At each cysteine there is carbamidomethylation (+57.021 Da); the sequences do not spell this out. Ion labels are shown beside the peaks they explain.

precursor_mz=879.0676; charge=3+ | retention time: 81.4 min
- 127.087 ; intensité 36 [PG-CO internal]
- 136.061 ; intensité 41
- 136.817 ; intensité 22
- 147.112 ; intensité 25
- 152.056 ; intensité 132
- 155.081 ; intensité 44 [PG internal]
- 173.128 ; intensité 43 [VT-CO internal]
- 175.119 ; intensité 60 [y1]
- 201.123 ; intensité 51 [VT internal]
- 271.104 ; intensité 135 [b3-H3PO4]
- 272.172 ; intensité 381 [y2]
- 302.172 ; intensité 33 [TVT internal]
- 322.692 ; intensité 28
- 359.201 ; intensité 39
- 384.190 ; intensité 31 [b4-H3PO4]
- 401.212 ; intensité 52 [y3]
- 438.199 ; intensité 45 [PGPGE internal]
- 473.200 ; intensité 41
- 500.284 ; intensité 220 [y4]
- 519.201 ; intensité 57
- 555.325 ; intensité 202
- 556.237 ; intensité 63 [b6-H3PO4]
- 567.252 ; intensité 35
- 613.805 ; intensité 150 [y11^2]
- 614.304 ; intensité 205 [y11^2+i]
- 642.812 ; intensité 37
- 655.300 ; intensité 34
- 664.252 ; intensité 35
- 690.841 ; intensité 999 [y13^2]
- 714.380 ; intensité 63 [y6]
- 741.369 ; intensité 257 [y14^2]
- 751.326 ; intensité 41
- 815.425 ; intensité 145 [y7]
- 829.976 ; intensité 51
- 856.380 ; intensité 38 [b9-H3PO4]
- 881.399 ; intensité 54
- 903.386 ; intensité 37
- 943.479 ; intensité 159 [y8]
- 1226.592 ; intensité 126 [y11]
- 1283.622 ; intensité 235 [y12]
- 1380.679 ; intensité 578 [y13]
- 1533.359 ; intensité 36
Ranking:
1. SNS[Phospho]IDGSNVTVTPGPGEQTVDVEPR [unlikely]
2. S[Phospho]NSIDGSNVTVTPGPGEQTVDVEPR [unlikely]
3. SNSIDGS[Phospho]NVTVTPGPGEQTVDVEPR [unlikely]
4. SNSIDGSNVT[Phospho]VTPGPGEQTVDVEPR [unlikely]
The peaks do not settle the modification site.
Protein match: Transcriptional-regulating factor 1 (TRERF1, Q96PN7)
Position in protein: 756-780
Protein's organism: Homo sapiens

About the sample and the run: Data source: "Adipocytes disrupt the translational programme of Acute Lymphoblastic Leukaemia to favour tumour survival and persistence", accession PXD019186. In terms of species, the sample is from Homo sapiens. Conditions of this sample: strain: Nalm-6; material: leukaemia cells isolated from co-culture; health: acute lymphoblastic leukaemia; medium: RPMI 1640 with 10% FBS; extract: phosphopeptides (TiO2 enrichment). The protein sample was treated with trypsin for digestion. Run on Q Exactive.